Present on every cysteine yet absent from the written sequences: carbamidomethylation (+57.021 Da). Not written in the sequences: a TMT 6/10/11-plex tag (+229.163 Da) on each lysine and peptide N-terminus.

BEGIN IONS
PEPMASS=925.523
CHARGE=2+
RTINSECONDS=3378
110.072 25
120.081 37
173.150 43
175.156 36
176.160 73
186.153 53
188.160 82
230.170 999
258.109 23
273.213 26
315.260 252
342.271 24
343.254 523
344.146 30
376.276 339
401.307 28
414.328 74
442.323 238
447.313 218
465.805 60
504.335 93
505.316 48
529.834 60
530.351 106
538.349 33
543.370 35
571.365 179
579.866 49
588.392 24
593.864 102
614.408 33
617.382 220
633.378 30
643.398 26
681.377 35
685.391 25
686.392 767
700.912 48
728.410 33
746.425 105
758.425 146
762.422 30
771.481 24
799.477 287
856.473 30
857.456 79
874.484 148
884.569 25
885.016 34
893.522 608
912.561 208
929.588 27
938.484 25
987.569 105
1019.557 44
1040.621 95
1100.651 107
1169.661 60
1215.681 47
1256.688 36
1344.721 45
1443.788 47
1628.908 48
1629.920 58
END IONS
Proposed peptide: LVEDLIQESM[Oxidation]AK (0.99)
Mods: oxidation on M10; Formula: C75[13C]8H142N16[15N]2O26S; Share of listed intensity explained: 79%; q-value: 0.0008; Organism: Mus musculus; Observed mass: 1849.031 Da; Order not shown by the fragments: none
Annotation: y1+ = 376.28 | y2+ = 447.31 | y4+ = 681.38 | y6+ = 938.48 | b1+ = 343.25 | b2+ = 442.32 | b3+ = 571.37 | b4+ = 686.39 | b5+ = 799.48 | b6+ = 912.56 | b7+ = 1040.62 | b8+ = 1169.66 | b9+ = 1256.69 | y3-CH4SO+ = 530.35 | y4-CH4SO+ = 617.38 | y5-CH4SO+ = 746.43 | y6-CH4SO+ = 874.48 | y7-CH4SO+ = 987.57 | y8-CH4SO+ = 1100.65 | y9-CH4SO+ = 1215.68 | y10-CH4SO+ = 1344.72 | y11-CH4SO+ = 1443.79 | a1+ = 315.26 | a2+ = 414.33 | a3+ = 543.37 | a5+ = 771.48 | a6+ = 884.57 | precursor-CH4SO++ = 893.52 | internal QE = 258.11 | internal VED = 344.15 | intact tag = 230.17

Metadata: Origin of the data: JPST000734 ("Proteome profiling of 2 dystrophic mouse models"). The biological material was derived from Mus musculus. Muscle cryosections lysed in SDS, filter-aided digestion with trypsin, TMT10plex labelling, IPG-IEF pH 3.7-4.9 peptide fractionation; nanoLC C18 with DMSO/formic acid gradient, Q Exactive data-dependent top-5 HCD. Sample conditions: strain: C57BL/6 background; material: tibialis anterior muscle; health: mixed: healthy and Duchenne muscular dystrophy models; multiplexed genotypes: wild type, mdx, mdx52 (3 mice each); fraction: IEF fraction 28. Proteins were proteolysed with trypsin. Spectra were recorded on Q Exactive using HCD fragmentation.